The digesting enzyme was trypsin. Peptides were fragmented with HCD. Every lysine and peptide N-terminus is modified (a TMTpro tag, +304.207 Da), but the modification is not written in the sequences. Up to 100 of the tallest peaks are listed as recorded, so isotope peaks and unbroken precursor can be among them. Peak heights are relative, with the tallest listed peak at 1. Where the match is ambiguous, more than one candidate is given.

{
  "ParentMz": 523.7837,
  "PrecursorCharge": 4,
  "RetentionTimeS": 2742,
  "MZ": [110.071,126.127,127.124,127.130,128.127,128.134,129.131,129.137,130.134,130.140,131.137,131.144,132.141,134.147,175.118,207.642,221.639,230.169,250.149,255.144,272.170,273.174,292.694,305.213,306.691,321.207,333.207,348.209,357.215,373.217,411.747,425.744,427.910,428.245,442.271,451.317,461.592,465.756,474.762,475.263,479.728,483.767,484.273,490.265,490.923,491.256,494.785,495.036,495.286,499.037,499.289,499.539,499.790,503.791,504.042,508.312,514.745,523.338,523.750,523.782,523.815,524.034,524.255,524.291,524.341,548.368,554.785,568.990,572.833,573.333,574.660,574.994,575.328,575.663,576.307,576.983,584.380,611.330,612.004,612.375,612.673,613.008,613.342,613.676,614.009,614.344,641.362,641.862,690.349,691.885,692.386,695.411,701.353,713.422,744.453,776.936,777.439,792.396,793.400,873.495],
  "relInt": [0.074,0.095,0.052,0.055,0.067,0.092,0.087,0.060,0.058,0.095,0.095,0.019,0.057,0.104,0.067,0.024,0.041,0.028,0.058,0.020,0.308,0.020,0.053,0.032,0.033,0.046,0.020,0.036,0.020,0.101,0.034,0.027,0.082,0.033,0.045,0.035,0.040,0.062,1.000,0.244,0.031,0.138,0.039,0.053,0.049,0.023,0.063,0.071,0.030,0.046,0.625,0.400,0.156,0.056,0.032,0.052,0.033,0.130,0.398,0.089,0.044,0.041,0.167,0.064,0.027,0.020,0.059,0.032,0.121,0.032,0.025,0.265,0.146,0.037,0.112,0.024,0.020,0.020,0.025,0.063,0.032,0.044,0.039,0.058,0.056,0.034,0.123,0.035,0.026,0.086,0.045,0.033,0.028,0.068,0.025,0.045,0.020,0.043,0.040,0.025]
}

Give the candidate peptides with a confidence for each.
HGLTHEELKS[+79.9663]PR [near certain]

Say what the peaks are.
110.071  H immonium
126.127  reporter
127.124  reporter
127.130  reporter
128.127  reporter
128.134  reporter
129.131  reporter
129.137  reporter
130.134  reporter
130.140  reporter
131.137  reporter
131.144  reporter
132.141  reporter
134.147  reporter
175.118  y1
221.639  b1^2+
250.149  b2^2+
255.144  y2-NH3
272.170  y2
273.174  y2 iso1
305.213  tag ion
306.691  b3^2+
348.209  b4-H2O^2+
357.215  b4^2+
425.744  b5^2+
442.271  b1
490.265  b6^2+
499.289  b2
508.312  y6-H3PO4^2+
523.782  parent^4+
524.034  parent^4+ iso1
554.785  b7^2+
572.833  y7-H3PO4^2+
573.333  y7-H3PO4^2+ iso1
584.380  a3
611.330  b8^2+
612.375  b3
641.362  y8-H3PO4^2+
641.862  y8-H3PO4^2+ iso1
690.349  y8^2+
691.885  y9-H3PO4^2+
692.386  y9-H3PO4^2+ iso1
695.411  b4-H2O
713.422  b4
776.936  y11-H3PO4^2+
777.439  y11-H3PO4^2+ iso1